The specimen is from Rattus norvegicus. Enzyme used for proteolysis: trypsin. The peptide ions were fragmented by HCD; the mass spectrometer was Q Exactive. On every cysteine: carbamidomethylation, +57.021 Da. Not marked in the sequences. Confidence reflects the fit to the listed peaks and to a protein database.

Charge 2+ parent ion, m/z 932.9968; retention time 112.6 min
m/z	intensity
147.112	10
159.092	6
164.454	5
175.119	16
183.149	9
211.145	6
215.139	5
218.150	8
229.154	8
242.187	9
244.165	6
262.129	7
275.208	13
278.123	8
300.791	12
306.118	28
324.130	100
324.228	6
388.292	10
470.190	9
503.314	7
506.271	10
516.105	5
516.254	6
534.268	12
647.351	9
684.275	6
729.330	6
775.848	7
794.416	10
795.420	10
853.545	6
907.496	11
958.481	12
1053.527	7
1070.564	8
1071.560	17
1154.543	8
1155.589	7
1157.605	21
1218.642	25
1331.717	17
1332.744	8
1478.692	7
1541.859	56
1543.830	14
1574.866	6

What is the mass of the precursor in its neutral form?
Multiplying (m/z − 1.00728) by 2 gives a neutral mass of 1863.979 Da.

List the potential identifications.
EGHPILFLYYEDLKK 99%

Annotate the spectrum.
y1 147.112
int. PI-CO 183.149
int. PI 211.145
int. LK 242.187
y2 275.208
b3-H2O 306.118
b3 324.130
int. PIL 324.228
y3 388.292
y4 503.314
a5 506.271
b5-H2O 516.254
b5 534.268
b6 647.351
b7 794.416
y6 795.420
b8 907.496
y7 958.481
b9 1070.564
y8 1071.560
y9 1218.642
y10 1331.717
y12 1541.859

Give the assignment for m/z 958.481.
m/z 958.481 is due to y7, that is, the last 7 residues (YYEDLKK), charge 1+.

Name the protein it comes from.
Sulfotransferase 1B1 (Sult1b1, P52847), residues 185 to 199.

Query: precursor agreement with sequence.
That is an error of +1.1 ppm, since the calculated m/z is 932.9958.